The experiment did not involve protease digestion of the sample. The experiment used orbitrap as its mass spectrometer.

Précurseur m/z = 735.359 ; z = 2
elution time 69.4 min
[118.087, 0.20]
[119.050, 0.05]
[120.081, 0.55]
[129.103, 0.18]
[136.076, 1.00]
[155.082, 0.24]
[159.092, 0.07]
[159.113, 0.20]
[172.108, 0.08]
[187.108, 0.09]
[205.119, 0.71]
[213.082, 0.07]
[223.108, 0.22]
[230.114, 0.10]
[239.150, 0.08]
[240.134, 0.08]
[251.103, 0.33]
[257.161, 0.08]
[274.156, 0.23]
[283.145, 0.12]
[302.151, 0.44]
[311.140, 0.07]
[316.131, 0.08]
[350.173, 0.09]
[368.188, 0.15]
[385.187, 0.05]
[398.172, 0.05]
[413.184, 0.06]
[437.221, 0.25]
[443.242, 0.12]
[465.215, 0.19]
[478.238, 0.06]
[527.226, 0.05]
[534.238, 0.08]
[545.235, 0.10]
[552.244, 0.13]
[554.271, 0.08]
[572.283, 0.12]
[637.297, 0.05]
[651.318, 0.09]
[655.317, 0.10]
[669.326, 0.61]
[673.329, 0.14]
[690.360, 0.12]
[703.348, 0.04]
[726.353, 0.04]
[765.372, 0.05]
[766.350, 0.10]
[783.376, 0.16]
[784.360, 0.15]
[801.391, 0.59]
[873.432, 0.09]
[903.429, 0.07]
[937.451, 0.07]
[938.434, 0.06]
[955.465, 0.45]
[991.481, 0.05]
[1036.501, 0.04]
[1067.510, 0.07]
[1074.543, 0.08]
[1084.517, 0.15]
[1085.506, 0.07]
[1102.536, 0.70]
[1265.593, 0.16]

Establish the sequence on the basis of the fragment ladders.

A precursor at m/z 735.359 with charge 2+ means a neutral mass of 1468.703 Da.

y series (read from the C-terminus; start 19.018, water plus a proton):
y1 118.087: +99.069 = V
y2 205.119: +87.032 = S
y3 368.188: +163.069 = Y
y(n) 669.326: +301.138 = a gap, not read here
The whole peptide (MH+) lies 800.38 above the last y ion, matching a gap, not read here

With a proton (1.007) as the starting point, the b ladder from the N-terminus reads:
b2 257.161: +256.154 = a mass that would fit K + Q
b3 443.242: +186.081 = W
b4 572.283: +129.041 = E
b5 673.329: +101.046 = T
b6 801.391: +128.062 = Q
b8 955.465: +154.074 = a mass that would fit G + P
b9 1102.536: +147.071 = F
b10 1265.593: +163.057 = Y
(MH+ - H2O) less the final b ion: 186.11 = a mass that would fit S + V

Together the steps give <gap 256.154>WETQ<gap 154.074>FYSV, with each open stretch written as its mass.

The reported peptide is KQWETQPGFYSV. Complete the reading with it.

256.154 Da is KQ, whose residues add up to 256.154.
154.074 Da is PG, whose residues add up to 154.074.
Peptide mass: 1468.699 Da (calculated).

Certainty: 99%
Fragment ions: y1 (118.087); y2 (205.119); y3 (368.188); y6 (669.326); b2 (257.161); b3 (443.242); b4 (572.283); b5 (673.329); b6 (801.391); b8 (955.465); b8²⁺ (478.238); b9 (1102.536); b10 (1265.593); y2-H2O (187.108); y3-H2O (350.173); y6-H2O (651.318); b2-H2O (239.150); b2-NH3 (240.134); b4-H2O (554.271); b5-H2O (655.317); b6-H2O (783.376); b6-NH3 (784.360); b8-H2O (937.451); b8-NH3 (938.434); b9-H2O (1084.517); b9-NH3 (1085.506); a9 (1074.543); precursor-H2O²⁺ (726.353); PG internal (155.082); YS-CO internal (223.108); TQ internal (230.114); YS internal (251.103); FY-CO internal (283.145); PGF internal (302.151); FY internal (311.140); WE internal (316.131); FYS internal (398.172); PGFY internal (465.215); QWET internal (545.235); PGFYS internal (552.244); immonium F (120.081); immonium Y (136.076); immonium W (159.092)